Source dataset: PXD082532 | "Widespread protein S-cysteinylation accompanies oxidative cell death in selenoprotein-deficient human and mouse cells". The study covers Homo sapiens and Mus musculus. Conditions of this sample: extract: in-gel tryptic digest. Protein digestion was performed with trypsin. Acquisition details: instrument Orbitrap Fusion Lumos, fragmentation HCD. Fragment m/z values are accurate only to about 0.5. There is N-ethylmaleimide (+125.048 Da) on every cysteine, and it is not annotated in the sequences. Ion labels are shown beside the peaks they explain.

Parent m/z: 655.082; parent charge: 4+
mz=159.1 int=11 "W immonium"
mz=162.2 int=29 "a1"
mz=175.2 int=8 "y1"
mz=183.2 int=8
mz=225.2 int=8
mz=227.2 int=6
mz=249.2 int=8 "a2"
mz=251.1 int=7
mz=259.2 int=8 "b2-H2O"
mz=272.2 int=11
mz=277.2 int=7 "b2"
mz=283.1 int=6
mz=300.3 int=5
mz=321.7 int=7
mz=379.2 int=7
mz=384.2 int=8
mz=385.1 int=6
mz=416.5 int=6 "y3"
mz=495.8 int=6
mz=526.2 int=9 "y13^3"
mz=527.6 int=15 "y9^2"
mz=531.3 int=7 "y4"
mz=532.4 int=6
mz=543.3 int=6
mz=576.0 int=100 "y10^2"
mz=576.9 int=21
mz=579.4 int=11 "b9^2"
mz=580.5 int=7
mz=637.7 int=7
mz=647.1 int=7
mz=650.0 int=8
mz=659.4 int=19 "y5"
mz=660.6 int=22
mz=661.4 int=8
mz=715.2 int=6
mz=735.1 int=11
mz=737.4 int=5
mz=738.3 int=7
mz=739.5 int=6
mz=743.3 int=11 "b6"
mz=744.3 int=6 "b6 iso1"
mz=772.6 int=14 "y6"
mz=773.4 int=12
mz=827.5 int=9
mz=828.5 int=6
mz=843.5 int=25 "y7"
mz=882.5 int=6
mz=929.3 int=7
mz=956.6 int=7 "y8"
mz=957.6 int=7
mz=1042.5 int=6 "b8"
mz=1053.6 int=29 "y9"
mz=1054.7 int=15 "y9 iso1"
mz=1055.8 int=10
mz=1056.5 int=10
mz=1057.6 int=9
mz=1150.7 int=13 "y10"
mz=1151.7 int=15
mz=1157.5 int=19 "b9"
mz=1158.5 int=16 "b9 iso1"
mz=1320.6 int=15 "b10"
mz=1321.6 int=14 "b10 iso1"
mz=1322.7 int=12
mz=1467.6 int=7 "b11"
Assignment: (ac)-FSEAEHWLDYFPPLAIQDLKR
How sure: likely
Other possibilities: nothing close
Observed mass: 2616.299 Da